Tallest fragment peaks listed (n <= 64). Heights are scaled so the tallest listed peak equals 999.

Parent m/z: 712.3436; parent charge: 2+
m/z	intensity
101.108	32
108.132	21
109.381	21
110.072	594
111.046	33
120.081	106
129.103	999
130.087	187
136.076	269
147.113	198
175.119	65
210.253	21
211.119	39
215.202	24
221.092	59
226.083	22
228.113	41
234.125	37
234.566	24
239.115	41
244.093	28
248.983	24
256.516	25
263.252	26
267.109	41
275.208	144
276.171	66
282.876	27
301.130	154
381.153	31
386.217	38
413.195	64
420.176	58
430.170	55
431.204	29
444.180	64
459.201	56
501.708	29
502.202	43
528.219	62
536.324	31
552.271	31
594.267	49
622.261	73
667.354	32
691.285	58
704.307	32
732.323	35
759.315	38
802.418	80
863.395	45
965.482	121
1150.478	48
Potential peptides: {"YGTHYHENFKK": 0.99}
Molecular formula: C66H90N18O18 | Theoretical neutral mass: 1422.6680 Da | Mass error: +3.2 ppm | Share of listed intensity explained: 79% | Precursor neutral mass: 1422.673 Da | Order taken from the database: Y1-G2, T3-H4
Identified fragments: 101.108 is Imm-K; 110.072 is Imm-H; 120.081 is Imm-F; 129.103 is y1-H2O+; 130.087 is y1-NH3+; 136.076 is Imm-Y; 147.113 is y1+; 211.119 is int TH-CO; 221.092 is b2+; 226.083 is int EN-H2O; 239.115 is int TH; 244.093 is int EN; 267.109 is int HE; 275.208 is y2+; 276.171 is int FK; 301.130 is int HY; 381.153 is int HEN; 430.170 is int YHE; 431.204 is a4+; 459.201 is b4+; 501.708 is b8++; 528.219 is int HENF; 536.324 is y4+; 594.267 is a5+; 622.261 is b5+; 759.315 is b6+; 802.418 is y6+; 965.482 is y7+

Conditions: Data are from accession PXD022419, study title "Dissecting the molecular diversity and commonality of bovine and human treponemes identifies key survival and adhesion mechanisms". Protease for the digest: trypsin. Mass spectrometer: Q Exactive.